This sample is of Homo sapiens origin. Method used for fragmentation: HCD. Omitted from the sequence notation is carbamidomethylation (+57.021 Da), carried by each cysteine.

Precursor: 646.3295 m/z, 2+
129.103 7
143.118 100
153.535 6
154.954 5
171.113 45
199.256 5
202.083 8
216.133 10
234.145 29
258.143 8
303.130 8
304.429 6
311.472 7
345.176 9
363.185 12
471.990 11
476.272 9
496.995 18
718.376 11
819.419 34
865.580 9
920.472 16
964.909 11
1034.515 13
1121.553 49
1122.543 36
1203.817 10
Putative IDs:
* AVSNTTNQLESK (prob. 99%)
Mods: none | Molecular formula: C52H90N16O22 | Bonds covered: 8 of 11 | Observed mass: 1290.644 Da | Residues the ladder does not order: A1-V2, N7-Q8, S11-K12
Ions assigned:
234.145 y2
363.185 y3
476.272 y4
718.376 y6
819.419 y7
920.472 y8
1034.515 y9
1121.553 y10
171.113 b2
258.143 b3
129.103 y1-H2O
216.133 y2-H2O
345.176 y3-H2O
143.118 a2
202.083 internal SN
303.130 internal SNT